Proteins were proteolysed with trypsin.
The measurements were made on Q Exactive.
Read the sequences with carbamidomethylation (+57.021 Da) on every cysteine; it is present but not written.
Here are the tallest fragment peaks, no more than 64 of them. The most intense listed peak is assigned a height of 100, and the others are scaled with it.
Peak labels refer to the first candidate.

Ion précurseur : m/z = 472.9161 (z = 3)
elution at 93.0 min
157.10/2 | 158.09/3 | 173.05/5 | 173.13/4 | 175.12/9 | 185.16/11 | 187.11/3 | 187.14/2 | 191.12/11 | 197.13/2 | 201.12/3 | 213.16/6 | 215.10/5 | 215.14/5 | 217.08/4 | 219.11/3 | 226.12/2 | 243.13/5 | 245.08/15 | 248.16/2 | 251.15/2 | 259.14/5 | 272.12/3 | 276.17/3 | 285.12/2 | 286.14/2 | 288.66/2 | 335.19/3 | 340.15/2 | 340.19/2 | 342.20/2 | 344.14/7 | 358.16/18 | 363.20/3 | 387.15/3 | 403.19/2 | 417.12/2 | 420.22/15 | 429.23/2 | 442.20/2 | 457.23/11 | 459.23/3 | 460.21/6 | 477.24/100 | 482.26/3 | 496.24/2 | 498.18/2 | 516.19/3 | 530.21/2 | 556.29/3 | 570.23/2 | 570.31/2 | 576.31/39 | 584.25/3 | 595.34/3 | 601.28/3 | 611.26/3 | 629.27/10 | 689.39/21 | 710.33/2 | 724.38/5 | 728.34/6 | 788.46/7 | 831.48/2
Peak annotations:
175.12,y1 +R
276.17,y2 +T
363.20,y3 +S
420.22,y4 +G
477.24,y5 +G
576.31,y6 +V
288.66,y6^2
689.39,y7 +L
788.46,y8 +V
173.05,b2 +GD
272.12,b3 +V
387.15,b4 +D
516.19,b5 +E
629.27,b6 +I
728.34,b7 +V
158.09,y1-NH3
259.14,y2-NH3
403.19,y4-NH3
459.23,y5-H2O
460.21,y5-NH3
498.18,b5-H2O
611.26,b6-H2O
710.33,b7-H2O
601.28,a6
157.10,VG internal
185.16,IV-CO internal
187.11,DV-CO internal
213.16,IV internal
215.10,DV internal
215.14,EI-CO internal
217.08,DE-CO internal
243.13,EI internal
245.08,DE internal
340.15,DEI-H2O internal
342.20,EIV internal
344.14,VDE internal
358.16,DEI internal
457.23,VDEI internal
Best candidate: GDVDEIVLVGGSTR
Conf.: 50%
Alternatives: GDVDEVILVGGSTR (confidence 25%); something else (confidence 25%)
The peaks leave doubt about the order of one residue pair.
Neutral mass: 1415.726 Da